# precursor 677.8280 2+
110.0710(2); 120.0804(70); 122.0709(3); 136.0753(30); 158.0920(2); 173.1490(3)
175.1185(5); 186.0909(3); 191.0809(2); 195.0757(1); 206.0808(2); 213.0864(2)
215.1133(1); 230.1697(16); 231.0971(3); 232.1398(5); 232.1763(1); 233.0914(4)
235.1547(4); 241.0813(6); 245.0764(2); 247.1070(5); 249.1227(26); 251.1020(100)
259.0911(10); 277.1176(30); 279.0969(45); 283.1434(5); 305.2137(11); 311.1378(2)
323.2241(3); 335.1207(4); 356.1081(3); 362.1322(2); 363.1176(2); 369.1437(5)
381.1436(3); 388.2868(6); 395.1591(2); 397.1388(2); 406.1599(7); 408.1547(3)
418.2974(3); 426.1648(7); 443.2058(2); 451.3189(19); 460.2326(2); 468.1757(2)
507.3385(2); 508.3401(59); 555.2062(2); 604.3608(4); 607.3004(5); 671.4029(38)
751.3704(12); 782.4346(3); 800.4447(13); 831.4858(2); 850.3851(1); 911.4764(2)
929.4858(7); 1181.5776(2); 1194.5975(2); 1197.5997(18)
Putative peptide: DYFEEYGK[+304.2071]
Assignment confidence: near certain, 99%
Lower-ranked matches: nothing close
Mods: a TMTpro tag on K8
Chemical formula: C57[13C]7H88N10[15N]2O20
Theoretical neutral mass: 1353.6413 Da
Mass error: +0.1 ppm
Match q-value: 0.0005
Source protein: Heterogeneous nuclear ribonucleoproteins A2/B1 (Hnrnpa2b1, O88569)
Taxon: Mus musculus
Order not fixed by the main ion series: D1-Y2
Ions assigned:
110.0710(2) = none; 120.0804(70) = Imm-F; 122.0709(3) = none; 136.0753(30) = Imm-Y; 158.0920(2) = none; 173.1490(3) = none
175.1185(5) = none; 186.0909(3) = none; 191.0809(2) = none; 195.0757(1) = none; 206.0808(2) = none; 213.0864(2) = none
215.1133(1) = none; 230.1697(16) = none; 231.0971(3) = int(EE-CO); 232.1398(5) = none; 232.1763(1) = none; 233.0914(4) = none
235.1547(4) = none; 241.0813(6) = int(EE-H2O); 245.0764(2) = none; 247.1070(5) = none; 249.1227(26) = int(FE-CO); 251.1020(100) = a2
259.0911(10) = int(EE); 277.1176(30) = int(FE); 279.0969(45) = b2; 283.1434(5) = int(YF-CO); 305.2137(11) = whole tag; 311.1378(2) = int(YF)
323.2241(3) = none; 335.1207(4) = none; 356.1081(3) = none; 362.1322(2) = none; 363.1176(2) = none; 369.1437(5) = none
381.1436(3) = none; 388.2868(6) = none; 395.1591(2) = none; 397.1388(2) = none; 406.1599(7) = int(FEE); 408.1547(3) = b3-H2O
418.2974(3) = none; 426.1648(7) = b3; 443.2058(2) = none; 451.3189(19) = y1; 460.2326(2) = none; 468.1757(2) = none
507.3385(2) = none; 508.3401(59) = y2; 555.2062(2) = b4; 604.3608(4) = none; 607.3004(5) = none; 671.4029(38) = y3
751.3704(12) = none; 782.4346(3) = y4-H2O; 800.4447(13) = y4; 831.4858(2) = none; 850.3851(1) = none; 911.4764(2) = y5-H2O
929.4858(7) = y5; 1181.5776(2) = none; 1194.5975(2) = none; 1197.5997(18) = none

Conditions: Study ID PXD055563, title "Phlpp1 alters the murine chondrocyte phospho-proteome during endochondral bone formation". Species: Mus musculus. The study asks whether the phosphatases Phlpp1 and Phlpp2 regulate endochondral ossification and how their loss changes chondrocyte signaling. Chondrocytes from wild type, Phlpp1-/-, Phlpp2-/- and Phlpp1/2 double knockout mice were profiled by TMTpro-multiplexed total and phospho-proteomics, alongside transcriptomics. Recorded for this sample: material: chondrocytes; extract: total protein (unenriched); fraction: 12. Protease: trypsin. Instrument | Orbitrap Fusion Lumos.